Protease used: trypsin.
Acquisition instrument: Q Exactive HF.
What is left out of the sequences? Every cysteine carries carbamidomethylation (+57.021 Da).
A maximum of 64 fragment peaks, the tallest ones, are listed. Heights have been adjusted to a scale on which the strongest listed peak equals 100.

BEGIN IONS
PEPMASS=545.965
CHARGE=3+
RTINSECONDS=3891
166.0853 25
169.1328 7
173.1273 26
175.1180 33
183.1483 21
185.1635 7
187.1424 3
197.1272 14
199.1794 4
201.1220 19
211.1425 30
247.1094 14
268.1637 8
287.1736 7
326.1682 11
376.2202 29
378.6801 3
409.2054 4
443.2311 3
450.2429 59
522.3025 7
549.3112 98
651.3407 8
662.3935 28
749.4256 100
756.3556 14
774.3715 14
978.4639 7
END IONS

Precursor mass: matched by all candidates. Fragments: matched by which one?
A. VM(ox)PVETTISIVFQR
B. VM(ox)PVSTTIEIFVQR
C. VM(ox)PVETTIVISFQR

A, i.e. VM(ox)PVETTISIVFQR. The number of matched b and y ions is 8 for A, 5 for B and 6 for C.

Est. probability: 0.99
Peak annotations:
749.4256: y6
549.3112: y4
450.2429: y3
175.1180: y1
662.3935: y5
173.1273: internal IS-CO
201.1220: internal IS
247.1094: b2
774.3715: b7
197.1272: internal PV
756.3556: b7-H2O
326.1682: internal PVE
169.1328: internal PV-CO
443.2311: b4